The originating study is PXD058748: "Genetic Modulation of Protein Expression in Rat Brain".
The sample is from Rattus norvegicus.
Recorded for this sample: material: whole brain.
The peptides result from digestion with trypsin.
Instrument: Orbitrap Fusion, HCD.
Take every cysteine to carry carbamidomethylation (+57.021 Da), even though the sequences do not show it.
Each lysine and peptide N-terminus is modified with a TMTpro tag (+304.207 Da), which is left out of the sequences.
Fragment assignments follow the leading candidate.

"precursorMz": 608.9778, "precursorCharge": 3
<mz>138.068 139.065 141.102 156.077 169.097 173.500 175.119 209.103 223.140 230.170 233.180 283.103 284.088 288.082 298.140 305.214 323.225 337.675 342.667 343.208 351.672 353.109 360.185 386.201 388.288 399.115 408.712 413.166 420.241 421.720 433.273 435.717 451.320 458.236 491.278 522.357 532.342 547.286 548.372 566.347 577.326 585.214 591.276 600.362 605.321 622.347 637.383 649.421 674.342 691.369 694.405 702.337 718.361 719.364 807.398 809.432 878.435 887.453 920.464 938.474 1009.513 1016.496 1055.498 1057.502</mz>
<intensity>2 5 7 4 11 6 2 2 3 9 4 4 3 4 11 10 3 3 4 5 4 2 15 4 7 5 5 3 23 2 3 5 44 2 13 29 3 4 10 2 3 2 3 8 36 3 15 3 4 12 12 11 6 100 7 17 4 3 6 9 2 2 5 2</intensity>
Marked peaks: 451.320 y1, 522.357 y2, 637.383 y3, 694.405 y4, 809.432 y5, 938.474 y6, 1009.513 y7, 420.241 b1, 491.278 b2, 605.321 b3, 719.364 b4, 887.453 b6, 1016.496 b7, 920.464 y6-H2O, 702.337 b4-NH3, 577.326 a3, 691.369 a4, 141.102 internal PA-CO, 169.097 internal PA, 288.082 internal DGD, 298.140 internal PAE, 413.166 internal PAED, 585.214 internal PAEDGD, 305.214 whole tag
Call: DANNPAEDGDAK
Reliability: 0.99
Close rivals: none in contention
Mods: only the fixed ones | Chemical formula: C63[13C]14H123N17[15N]4O29 | Theoretical neutral mass: 1823.9147 Da | Mass error: -1.7 ppm | Backbone bonds with an ion: 11 of 11 | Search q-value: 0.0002 | Protein: Non-histone chromosomal protein HMG-17 (Hmgn2, P18437) | Taxon: Rattus norvegicus